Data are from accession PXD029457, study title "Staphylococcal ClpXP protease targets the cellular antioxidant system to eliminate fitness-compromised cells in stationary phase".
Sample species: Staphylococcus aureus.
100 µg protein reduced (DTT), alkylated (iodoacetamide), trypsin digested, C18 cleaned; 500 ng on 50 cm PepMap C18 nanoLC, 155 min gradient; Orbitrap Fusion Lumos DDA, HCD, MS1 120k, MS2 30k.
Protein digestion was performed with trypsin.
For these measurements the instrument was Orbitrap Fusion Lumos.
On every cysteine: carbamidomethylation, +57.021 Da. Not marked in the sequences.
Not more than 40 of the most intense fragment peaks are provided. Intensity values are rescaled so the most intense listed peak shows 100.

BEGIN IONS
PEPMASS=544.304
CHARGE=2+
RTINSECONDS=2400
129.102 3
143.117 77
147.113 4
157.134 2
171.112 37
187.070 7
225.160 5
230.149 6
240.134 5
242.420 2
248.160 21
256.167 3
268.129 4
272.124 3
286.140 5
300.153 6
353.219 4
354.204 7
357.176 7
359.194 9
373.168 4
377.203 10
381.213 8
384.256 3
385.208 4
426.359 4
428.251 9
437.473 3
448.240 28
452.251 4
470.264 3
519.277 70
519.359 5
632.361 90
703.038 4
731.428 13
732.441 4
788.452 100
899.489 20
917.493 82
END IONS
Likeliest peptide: GLEGVIAAETK, 99%
Formula: C47H82N12O17
Share of listed intensity explained: 89%
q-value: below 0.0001
Assigned peaks: 129.102 y(1)-H2O; 143.117 a(2); 147.113 y(1); 171.112 b(2); 187.070 int EG; 230.149 y(2)-H2O; 248.160 y(2); 256.167 int IAA; 268.129 int EGV-H2O; 272.124 int AAE; 286.140 int EGV; 300.153 b(3); 357.176 b(4); 359.194 y(3)-H2O; 377.203 y(3); 385.208 int IAAE; 448.240 y(4); 519.277 y(5); 632.361 y(6); 731.428 y(7); 788.452 y(8); 899.489 y(9)-H2O; 917.493 y(9)